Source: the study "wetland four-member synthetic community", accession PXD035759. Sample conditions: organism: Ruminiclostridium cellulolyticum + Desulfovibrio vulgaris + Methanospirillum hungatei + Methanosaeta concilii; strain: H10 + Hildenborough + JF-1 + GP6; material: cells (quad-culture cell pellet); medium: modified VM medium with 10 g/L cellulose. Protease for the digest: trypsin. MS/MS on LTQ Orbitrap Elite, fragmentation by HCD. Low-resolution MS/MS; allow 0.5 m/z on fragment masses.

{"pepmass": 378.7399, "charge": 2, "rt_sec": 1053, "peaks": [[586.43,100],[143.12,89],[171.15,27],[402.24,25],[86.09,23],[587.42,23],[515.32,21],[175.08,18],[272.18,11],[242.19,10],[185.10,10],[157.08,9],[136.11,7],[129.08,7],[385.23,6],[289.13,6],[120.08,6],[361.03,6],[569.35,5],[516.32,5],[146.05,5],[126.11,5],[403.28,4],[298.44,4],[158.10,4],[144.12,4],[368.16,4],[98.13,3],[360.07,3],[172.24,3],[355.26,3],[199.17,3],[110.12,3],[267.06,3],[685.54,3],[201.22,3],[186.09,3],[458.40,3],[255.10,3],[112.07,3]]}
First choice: AVALLNR (prob. 0.99)
Monoisotopic mass: 755.4654 Da; Error: -0.2 ppm; Intensity explained: 81%; Bonds covered: 6 of 6
Peaks accounted for:
m/z 175.08: y(1)
m/z 289.13: y(2)
m/z 402.24: y(3)
m/z 515.32: y(4)
m/z 586.43: y(5)
m/z 685.54: y(6)
m/z 171.15: b(2)
m/z 242.19: b(3)
m/z 355.26: b(4)
m/z 157.08: y(1)-H2O
m/z 272.18: y(2)-NH3
m/z 385.23: y(3)-NH3
m/z 569.35: y(5)-NH3
m/z 143.12: a(2)
m/z 86.09: imm. L/I
m/z 403.28: y(3) iso1
m/z 516.32: y(4) iso1
m/z 587.42: y(5) iso1